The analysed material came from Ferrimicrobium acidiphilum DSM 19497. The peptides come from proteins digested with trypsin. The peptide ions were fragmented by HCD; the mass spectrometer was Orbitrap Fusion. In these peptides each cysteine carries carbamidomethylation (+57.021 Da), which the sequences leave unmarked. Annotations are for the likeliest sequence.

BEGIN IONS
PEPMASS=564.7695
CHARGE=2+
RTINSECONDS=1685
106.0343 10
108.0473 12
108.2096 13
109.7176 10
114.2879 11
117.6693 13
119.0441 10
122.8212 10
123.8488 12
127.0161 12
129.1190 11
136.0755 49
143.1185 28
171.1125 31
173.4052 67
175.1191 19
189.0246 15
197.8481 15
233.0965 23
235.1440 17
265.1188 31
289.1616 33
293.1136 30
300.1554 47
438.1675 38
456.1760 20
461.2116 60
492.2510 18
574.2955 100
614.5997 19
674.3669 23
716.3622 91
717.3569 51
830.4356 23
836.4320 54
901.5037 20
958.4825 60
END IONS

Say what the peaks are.
175.1191 -> y1; 289.1616 -> y2; 461.2116 -> y4; 574.2955 -> y5; 836.4320 -> y7; 293.1136 -> b2; 456.1760 -> b3; 438.1675 -> b3-H2O; 265.1188 -> a2; 136.0755 -> imm Y

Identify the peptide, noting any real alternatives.
#1 EYYVLGDNR [very strong]

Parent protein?
Signal peptidase I (sipT, A0A0D8FXK4), residues 153 to 161.